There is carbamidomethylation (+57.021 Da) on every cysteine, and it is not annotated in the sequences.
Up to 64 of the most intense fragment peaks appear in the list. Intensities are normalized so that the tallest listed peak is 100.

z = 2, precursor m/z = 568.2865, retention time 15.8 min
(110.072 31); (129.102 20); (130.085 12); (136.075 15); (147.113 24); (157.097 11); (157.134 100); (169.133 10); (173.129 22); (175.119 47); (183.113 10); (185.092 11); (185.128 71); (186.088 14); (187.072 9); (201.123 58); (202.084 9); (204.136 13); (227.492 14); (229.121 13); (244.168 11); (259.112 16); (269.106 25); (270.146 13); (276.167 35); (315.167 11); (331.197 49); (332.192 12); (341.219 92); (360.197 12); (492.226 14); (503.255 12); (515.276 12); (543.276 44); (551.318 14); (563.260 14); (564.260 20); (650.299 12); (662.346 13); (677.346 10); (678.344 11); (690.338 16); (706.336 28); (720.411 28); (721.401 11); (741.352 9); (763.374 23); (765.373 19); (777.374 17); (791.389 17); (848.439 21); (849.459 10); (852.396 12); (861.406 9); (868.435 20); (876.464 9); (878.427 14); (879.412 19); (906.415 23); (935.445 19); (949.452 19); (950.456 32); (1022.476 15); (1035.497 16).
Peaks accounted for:
* 147.113 = y1
* 331.197 = y3
* 543.276 = y5
* 706.336 = y6
* 777.374 = y7
* 935.445 = y9
* 1022.476 = y10
* 201.123 = b2
* 690.338 = b7
* 129.102 = y1-H2O
* 130.085 = y1-NH3
* 183.113 = b2-H2O
* 270.146 = b3-H2O
* 173.129 = a2
* 662.346 = a7
* 136.075 = Imm-Y
Peptide: LSSAAYPDPSK, confident
Chemical formula: C50H78N12O18; Mass error: +2.4 ppm

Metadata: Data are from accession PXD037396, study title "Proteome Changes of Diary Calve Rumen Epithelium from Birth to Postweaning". Sample from Bos taurus. Recorded for this sample: strain: Holstein; material: rumen epithelium. Cleavage enzyme: trypsin. Measured on Q Exactive HF (HCD).